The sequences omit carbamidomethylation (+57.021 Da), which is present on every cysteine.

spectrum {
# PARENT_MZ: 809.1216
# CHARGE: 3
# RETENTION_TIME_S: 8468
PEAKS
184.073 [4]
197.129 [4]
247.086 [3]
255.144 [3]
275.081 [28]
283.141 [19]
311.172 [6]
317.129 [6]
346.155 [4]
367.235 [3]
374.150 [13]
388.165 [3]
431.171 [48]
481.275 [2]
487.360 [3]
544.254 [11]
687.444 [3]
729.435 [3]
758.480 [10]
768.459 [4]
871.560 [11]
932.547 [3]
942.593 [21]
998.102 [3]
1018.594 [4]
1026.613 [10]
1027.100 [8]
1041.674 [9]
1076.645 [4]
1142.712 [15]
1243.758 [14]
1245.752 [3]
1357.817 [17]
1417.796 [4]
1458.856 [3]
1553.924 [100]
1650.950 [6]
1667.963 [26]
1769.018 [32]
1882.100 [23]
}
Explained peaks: y(15) (1553.924), b(4) (431.171), y(17) (1769.018), b(2) (275.081), y(16) (1667.963), y(18) (1882.100), y(9) (942.593), y(13) (1357.817), y(11) (1142.712), y(12) (1243.758), b(3) (374.150), b(5) (544.254), y(8) (871.560), y(7) (758.480), y(20) 2+ (1026.613), y(10) (1041.674), y(16)-NH3 (1650.950), internal NPV (311.172), internal CVG (317.129), a(3) (346.155), internal PV (197.129), y(15)-H2O 2+ (768.459), y(6) (687.444), y(4) (487.360), a(2) (247.086), y(18)-H2O 2+ (932.547), y(19) 2+ (998.102)
Likeliest peptide: (+43.01)-ACVGIITNPVNTTVAIAAEVLKK
Confidence in the match: 90%
Mods: carbamylation on the N-terminus | Chemical formula: C106H185N29O33S | Precursor error: +0.8 ppm | Intensity explained: 87% | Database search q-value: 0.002 | Precursor neutral mass: 2424.343 Da

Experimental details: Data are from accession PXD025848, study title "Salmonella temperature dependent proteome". Source organism: Salmonella enterica subsp. enterica serovar Typhimurium str. 14028S. The study examines how Salmonella Typhimurium adapts its proteome to growth outside the host, combining nutrient-rich (LB) or minimal (PCN) medium with growth temperatures from 8 °C to 37 °C. Whole-cell lysates of wild-type cultures at late-log phase were analysed by label-free quantification, with three biological replicates per condition. Each lower temperature was compared with 37 °C in the same medium. Enzymatic digestion was performed using trypsin. Analysis was carried out on Q Exactive.